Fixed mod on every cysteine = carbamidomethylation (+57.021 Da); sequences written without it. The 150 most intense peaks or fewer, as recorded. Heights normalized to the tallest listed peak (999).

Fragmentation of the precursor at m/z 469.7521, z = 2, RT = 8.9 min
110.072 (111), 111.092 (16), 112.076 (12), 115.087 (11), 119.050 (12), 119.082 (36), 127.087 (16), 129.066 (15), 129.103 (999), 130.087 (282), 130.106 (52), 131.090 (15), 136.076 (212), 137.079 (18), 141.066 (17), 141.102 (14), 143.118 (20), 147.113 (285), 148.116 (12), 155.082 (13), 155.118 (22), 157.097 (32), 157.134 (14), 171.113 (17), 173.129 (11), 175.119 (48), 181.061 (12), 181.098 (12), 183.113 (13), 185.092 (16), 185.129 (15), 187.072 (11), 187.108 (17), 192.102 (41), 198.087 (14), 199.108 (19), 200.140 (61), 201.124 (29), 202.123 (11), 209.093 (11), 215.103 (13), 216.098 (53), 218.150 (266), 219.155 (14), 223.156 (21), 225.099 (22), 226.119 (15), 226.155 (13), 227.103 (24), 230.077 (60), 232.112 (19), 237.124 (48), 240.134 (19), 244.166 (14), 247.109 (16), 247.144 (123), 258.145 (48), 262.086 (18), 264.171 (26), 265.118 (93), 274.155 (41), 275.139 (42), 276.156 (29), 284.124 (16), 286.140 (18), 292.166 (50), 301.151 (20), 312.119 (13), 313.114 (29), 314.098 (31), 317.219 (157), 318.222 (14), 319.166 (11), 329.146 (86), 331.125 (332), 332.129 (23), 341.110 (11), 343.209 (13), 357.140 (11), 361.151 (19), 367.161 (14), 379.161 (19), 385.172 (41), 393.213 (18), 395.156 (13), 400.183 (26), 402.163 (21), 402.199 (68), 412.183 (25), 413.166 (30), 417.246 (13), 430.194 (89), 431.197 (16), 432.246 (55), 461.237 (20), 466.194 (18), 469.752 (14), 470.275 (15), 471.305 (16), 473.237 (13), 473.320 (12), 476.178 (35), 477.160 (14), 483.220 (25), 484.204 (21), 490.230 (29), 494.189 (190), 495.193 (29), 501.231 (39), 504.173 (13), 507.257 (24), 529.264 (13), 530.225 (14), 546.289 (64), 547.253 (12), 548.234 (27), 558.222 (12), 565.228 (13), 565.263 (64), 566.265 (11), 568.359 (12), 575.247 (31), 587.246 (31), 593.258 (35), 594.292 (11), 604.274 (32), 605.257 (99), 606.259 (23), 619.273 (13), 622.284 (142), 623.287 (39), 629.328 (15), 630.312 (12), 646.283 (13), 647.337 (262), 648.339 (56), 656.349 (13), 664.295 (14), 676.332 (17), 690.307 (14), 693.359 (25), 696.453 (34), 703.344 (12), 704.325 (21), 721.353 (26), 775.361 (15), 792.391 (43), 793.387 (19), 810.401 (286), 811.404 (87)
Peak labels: 147.113 [y1] | 218.150 [y2] | 317.219 [y3] | 432.246 [y4] | 546.289 [y5] | 647.337 [y6] | 810.401 [y7] | 292.166 [b2] | 393.213 [b3] | 507.257 [b4] | 622.284 [b5] | 721.353 [b6] | 792.391 [b7] | 129.103 [y1-H2O] | 130.087 [y1-NH3] | 200.140 [y2-H2O] | 201.124 [y2-NH3] | 529.264 [y5-NH3] | 629.328 [y6-H2O] | 630.312 [y6-NH3] | 274.155 [b2-H2O] | 275.139 [b2-NH3] | 490.230 [b4-NH3] | 604.274 [b5-H2O] | 605.257 [b5-NH3] | 703.344 [b6-H2O] | 704.325 [b6-NH3] | 775.361 [b7-NH3] | 264.171 [a2] | 594.292 [a5] | 693.359 [a6] | 461.237 [parent-NH3++] | 469.752 [parent++] | 143.118 [int(VA-CO)] | 171.113 [int(VA)] | 187.108 [int(DV-CO)] | 198.087 [int(TN-H2O)] | 215.103 [int(DV)] | 216.098 [int(TN)] | 230.077 [int(ND)] | 237.124 [int(YT-CO)] | 247.109 [int(YT-H2O)] | 265.118 [int(YT)] | 286.140 [int(DVA)] | 313.114 [int(TND-H2O)] | 329.146 [int(NDV)] | 331.125 [int(TND)] | 361.151 [int(YTN-H2O)] | 379.161 [int(YTN)] | 400.183 [int(NDVA)] | 430.194 [int(TNDV)] | 494.189 [int(YTND)] | 136.076 [Y immonium] | 130.106 [y1-H2O iso1] | 131.090 [y1-NH3 iso1] | 137.079 [Y immonium iso1] | 148.116 [y1 iso1] | 219.155 [y2 iso1] | 318.222 [y3 iso1] | 332.129 [int(TND) iso1] | 431.197 [int(TNDV) iso1] | 495.193 [int(YTND) iso1] | 606.259 [b5-NH3 iso1] | 623.287 [b5 iso1] | 648.339 [y6 iso1] | 793.387 [b7 iso1] | 811.404 [y7 iso1]
Best hit: KYTNDVAK - 99%
Formula: C41H67N11O14; Calculated monoisotopic mass: 937.4869 Da; Share of listed intensity explained: 74%; Cleavages seen: 7 of 7; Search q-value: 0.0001; Protein match: Endosome/lysosome-associated apoptosis and autophagy regulator 1 (Elapor1, A2AFS3); Observed mass: 937.490 Da; Order not shown by the fragments: none

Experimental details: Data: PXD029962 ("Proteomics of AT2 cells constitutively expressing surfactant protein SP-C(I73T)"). The sample is from Mus musculus. Recorded for this sample: strain: C57BL/6J; material: isolated lung alveolar type 2 cells; genotype: Sftpc I73T knock-in (I73T/CreERT). Enzyme used for proteolysis: trypsin. MS instrument: Q Exactive HF | fragmentation: HCD.